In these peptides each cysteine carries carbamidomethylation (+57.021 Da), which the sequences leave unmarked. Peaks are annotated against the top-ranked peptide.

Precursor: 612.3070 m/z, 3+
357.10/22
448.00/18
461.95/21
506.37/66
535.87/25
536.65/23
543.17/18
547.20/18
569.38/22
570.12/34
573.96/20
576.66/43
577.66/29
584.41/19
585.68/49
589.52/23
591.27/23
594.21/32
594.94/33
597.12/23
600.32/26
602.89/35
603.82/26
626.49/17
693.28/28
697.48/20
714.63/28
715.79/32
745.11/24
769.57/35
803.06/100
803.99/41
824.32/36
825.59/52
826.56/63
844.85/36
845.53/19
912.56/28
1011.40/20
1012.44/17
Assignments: 448.00 = b9-18^2 | 506.37 = b10^2 | 547.20 = y4-17 | 570.12 = y9^2 | 584.41 = b6 | 626.49 = y10^2 | 693.28 = y5 | 697.48 = b7 | 769.57 = y13^2 | 824.32 = y6 | 844.85 = b15^2 | 912.56 = b9 | 1011.40 = b10
Top candidate: ALITNALSQVMEQECK (0.90)
Modifications: only the fixed ones; Error: +1.5 ppm; Share of listed intensity explained: 30%; Bond coverage: 7 of 15; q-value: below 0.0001; Protein: Chromosomal replication initiator protein DnaA (dnaA, A0ABT5UTZ1); Position in protein: 61-76; Taxon: Eubacterium limosum

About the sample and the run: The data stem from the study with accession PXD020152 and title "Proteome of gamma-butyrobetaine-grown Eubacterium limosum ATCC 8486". Biological source: Eubacterium limosum. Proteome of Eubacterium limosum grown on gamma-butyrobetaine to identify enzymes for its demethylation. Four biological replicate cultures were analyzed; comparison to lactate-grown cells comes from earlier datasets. Protease: trypsin. Spectrometer: Orbitrap Fusion. Fragment tolerance: 0.5 m/z.